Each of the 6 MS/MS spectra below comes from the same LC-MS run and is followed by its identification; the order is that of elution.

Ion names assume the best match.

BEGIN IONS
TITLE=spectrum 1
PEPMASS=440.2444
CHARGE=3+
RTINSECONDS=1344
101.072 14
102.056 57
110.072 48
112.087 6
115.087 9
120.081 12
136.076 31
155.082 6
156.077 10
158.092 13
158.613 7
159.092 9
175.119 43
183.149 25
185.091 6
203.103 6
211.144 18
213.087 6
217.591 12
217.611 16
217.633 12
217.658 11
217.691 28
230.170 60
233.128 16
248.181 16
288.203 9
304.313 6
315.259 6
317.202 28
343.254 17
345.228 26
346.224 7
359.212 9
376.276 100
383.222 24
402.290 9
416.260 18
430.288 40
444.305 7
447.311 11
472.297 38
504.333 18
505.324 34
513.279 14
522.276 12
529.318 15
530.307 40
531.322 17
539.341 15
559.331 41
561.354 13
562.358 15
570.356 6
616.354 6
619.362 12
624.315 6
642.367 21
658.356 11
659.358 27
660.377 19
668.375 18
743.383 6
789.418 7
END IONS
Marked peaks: {"y1 +R": 175.119, "y2 +L": 288.203, "y3 +G": 345.228, "y4 +A": 416.260, "y5 +N": 530.307, "y6 +E": 659.358, "b1 +[TMT6plex]-S": 317.202, "b2 +L": 430.288, "b3 +E": 559.331, "b4 +T": 660.377, "b5 +E": 789.418, "y1-NH3": 158.092, "y5-NH3": 513.279, "b4-H2O": 642.367, "a2": 402.290, "imm(E)": 102.056, "imm(R-NH3)": 112.087, "cleaved tag": 230.170}
Plausible peptides:
  [TMT6plex]-SLETENAGLR (99%)
Precursor mass error: +1.7 ppm | Bond coverage: 9 of 9 | Taxon: Rattus norvegicus

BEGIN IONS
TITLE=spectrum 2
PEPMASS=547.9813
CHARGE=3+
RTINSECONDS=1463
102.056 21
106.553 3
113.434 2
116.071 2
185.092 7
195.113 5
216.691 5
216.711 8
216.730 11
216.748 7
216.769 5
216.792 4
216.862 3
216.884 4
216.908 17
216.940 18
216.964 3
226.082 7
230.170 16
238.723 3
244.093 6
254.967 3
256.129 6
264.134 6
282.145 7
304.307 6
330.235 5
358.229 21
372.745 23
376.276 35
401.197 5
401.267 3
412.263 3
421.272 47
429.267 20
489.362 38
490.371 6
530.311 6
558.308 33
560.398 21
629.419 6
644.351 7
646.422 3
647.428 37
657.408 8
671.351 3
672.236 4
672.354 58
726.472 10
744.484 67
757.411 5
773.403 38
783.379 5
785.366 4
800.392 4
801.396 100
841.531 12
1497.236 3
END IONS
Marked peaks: {"y1 +K[TMT6plex]": 376.276, "y2 +L": 489.362, "y3 +A": 560.398, "y4 +S": 647.428, "y5 +P": 744.484, "y5²⁺": 372.745, "y6 +P": 841.531, "y6²⁺": 421.272, "b1 +[TMT6plex]-Q": 358.229, "b2 +A": 429.267, "b3 +E": 558.308, "b4 +N": 672.354, "b5 +E": 801.396, "y4-H2O": 629.419, "y5-H2O": 726.472, "y6-H2O²⁺": 412.263, "b5-H2O": 783.379, "a1": 330.235, "a2": 401.267, "a3": 530.311, "a5": 773.403, "PS internal": 185.092, "PP internal": 195.113, "EN-H2O internal": 226.082, "EN internal": 244.093, "PSA internal": 256.129, "PPS-H2O internal": 264.134, "PPS internal": 282.145, "imm(E)": 102.056, "cleaved tag": 230.170}
Plausible peptides:
  [TMT6plex]-QAENEPPSALK[TMT6plex] (99%)
Precursor mass error: +5.0 ppm | Bond coverage: 10 of 10

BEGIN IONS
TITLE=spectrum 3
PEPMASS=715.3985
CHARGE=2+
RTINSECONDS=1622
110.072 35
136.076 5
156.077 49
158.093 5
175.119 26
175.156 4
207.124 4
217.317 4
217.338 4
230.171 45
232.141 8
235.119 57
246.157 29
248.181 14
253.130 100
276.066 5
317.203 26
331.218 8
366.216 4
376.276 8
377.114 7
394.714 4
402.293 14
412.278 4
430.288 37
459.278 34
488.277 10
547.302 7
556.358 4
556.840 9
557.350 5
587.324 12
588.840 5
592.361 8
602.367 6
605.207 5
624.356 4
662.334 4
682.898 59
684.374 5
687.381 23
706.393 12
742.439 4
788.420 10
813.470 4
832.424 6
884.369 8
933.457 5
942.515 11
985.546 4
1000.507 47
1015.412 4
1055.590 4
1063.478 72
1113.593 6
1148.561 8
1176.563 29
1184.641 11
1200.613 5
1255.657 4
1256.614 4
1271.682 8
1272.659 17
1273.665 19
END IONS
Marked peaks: {"y1 +R": 175.119, "y2 +A": 246.157, "y9": 1000.507, "y10 +I": 1113.593, "b1 +[TMT6plex]-S": 317.203, "b2 +I": 430.288, "b5 +PSQ": 742.439, "b6 +A": 813.470, "b7 +E": 942.515, "b8 +I": 1055.590, "b9 +E": 1184.641, "y1-NH3": 158.093, "b2-H2O": 412.278, "a2": 402.293, "precursor-H2O²⁺": 706.393, "cleaved tag": 230.171}
Plausible peptides:
  [TMT6plex]-SIPSQAEIEAR (99%)
Precursor mass error: +3.4 ppm | Bond coverage: 8 of 10 | Taxon: Rattus norvegicus

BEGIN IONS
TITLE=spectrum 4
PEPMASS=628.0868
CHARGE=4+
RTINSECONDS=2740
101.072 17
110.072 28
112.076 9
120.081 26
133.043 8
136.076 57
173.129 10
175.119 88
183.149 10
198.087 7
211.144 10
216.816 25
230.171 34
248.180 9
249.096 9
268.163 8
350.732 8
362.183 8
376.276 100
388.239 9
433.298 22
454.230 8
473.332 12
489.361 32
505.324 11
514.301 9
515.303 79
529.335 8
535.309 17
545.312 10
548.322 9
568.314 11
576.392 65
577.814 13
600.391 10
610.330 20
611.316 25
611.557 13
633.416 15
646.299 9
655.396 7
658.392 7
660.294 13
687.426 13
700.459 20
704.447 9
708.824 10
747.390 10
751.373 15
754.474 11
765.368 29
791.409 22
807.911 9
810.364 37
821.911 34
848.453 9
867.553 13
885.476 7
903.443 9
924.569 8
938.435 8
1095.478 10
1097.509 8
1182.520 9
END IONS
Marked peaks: {"y1 +K[TMT6plex]": 376.276, "y2 +L": 489.361, "y3 +S": 576.392, "y4 +Q": 704.447, "b2 +[TMT6plex]-GT": 388.239, "b3 +F": 535.309, "b5 +C[Carbamidomethyl]D": 810.364, "b8 +LGD": 1095.478, "b9 +S": 1182.520, "b10²⁺ +H": 660.294, "b11²⁺ +P": 708.824, "b12²⁺ +I": 765.368, "b13²⁺ +L": 821.911, "b14²⁺ +Y": 903.443, "y4-NH3": 687.426, "y9-H2O²⁺": 655.396, "PI-CO internal": 183.149, "PI internal": 211.144, "imm(Q)": 101.072, "imm(H)": 110.072, "imm(F)": 120.081, "imm(C(cam))": 133.043, "imm(Y)": 136.076, "cleaved tag": 230.171}
Plausible peptides:
  [TMT6plex]-GTFC[Carbamidomethyl]DLGDSHPILYQSLK[TMT6plex] (99%)
Precursor mass error: +3.7 ppm | Bond coverage: 13 of 17

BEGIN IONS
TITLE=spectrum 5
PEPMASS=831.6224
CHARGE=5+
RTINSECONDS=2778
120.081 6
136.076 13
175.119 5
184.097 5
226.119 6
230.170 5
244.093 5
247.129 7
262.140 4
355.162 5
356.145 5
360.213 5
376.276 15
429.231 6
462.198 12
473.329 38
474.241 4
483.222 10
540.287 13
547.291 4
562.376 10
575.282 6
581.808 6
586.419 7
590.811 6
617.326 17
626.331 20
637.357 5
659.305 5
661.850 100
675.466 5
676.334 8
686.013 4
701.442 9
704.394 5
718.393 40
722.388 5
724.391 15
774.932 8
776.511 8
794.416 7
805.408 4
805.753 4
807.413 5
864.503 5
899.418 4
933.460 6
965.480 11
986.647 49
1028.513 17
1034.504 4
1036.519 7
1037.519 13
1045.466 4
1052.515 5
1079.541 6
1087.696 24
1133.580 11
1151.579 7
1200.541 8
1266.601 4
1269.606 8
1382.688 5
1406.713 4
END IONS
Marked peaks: {"y1 +R": 175.119, "y11²⁺": 722.388, "y13²⁺ +GS": 794.416, "y17²⁺": 1028.513, "y17³⁺": 686.013, "y19²⁺ +PL": 1133.580, "b3 +[TMT6plex]-M[Oxidation]LF": 637.357, "b4 +S": 724.391, "b7 +PEE": 1079.541, "b10 +VDL": 1406.713, "imm(F)": 120.081, "cleaved tag": 230.170}
Plausible peptides:
  [TMT6plex]-M[Oxidation]LFSPEEVDLPQEQPLPDQQGSPK[TMT6plex]PGEESLSDR (90%)
Precursor mass error: +4.5 ppm | Bond coverage: 9 of 32 | Taxon: Rattus norvegicus

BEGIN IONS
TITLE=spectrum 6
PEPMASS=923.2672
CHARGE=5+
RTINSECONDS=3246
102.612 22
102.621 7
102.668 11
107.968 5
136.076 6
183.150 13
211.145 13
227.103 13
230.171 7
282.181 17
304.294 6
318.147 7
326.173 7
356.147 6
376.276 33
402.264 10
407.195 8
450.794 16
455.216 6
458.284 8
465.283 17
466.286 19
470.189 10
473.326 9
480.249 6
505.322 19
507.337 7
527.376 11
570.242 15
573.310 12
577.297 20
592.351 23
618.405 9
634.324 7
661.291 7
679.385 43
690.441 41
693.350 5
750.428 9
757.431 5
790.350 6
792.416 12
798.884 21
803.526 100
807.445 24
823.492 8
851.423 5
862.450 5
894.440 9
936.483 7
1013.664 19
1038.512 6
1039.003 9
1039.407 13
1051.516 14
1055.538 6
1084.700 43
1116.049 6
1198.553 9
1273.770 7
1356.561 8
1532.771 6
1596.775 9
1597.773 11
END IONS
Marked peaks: {"y1 +K[TMT6plex]": 376.276, "y2 +E": 505.322, "y3 +S": 592.351, "y4 +S": 679.385, "y5 +A": 750.428, "y6 +G": 807.445, "y7 +E": 936.483, "y8 +D": 1051.516, "y9 +M[Oxidation]": 1198.553, "y13": 1596.775, "y13²⁺": 798.884, "y18²⁺": 1038.512, "b3 +[TMT6plex]-ALL": 527.376, "b4 +Y": 690.441, "b5 +L": 803.526, "b7 +PI": 1013.664, "b8 +A": 1084.700, "y13-CH4SO": 1532.771, "LP-CO internal": 183.150, "LP internal": 211.145, "PE internal": 227.103, "PIA internal": 282.181, "PYG internal": 318.147, "PEV internal": 326.173, "PEE internal": 356.147, "PPPD internal": 407.195, "PEVE internal": 455.216, "PEEN internal": 470.189, "PPDAV internal": 480.249, "PEVED internal": 570.242, "PPPDAV internal": 577.297, "PTSLM[Oxidation]D internal": 661.291, "imm(Y)": 136.076, "cleaved tag": 230.171, "y13 M+1": 1597.773}
Plausible peptides:
  [TMT6plex]-ALLYLPIAPEVEDPEENPYGPPPDAVPTSLM[Oxidation]DEGASSEK[TMT6plex] (90%)
Precursor mass error: +2.7 ppm | Bond coverage: 16 of 38 | Taxon: Rattus norvegicus

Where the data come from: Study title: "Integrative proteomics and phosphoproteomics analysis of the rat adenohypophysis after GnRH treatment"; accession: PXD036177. Origin (species): Rattus norvegicus. Sample details: material: adenohypophysis; multiplexed conditions: negative control and GnRH (gonadorelin) treated. Proteins were subjected to digestion with trypsin. MS instrument: Q Exactive HF | fragmentation: HCD.